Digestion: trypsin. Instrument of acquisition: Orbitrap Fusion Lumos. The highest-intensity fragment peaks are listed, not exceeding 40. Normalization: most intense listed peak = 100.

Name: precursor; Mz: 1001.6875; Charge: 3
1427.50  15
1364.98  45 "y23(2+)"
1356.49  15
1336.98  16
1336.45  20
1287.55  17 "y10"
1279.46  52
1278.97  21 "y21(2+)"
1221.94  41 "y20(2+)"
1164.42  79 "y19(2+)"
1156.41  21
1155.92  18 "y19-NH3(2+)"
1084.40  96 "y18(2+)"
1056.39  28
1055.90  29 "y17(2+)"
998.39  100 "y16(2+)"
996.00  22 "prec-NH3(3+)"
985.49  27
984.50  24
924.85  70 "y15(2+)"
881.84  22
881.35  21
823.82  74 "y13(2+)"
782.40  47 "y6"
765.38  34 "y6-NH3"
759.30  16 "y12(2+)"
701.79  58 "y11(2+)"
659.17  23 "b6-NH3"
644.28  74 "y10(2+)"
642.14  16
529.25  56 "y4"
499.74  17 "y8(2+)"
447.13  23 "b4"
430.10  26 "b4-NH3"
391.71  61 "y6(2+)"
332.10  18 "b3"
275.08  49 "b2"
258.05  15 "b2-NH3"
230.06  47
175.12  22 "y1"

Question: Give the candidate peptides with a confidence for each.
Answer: C(+57.02)NGDNDC(+57.02)GDFSDEDDC(+57.02)ESEPRPPC(+57.02)R
How sure: 0.99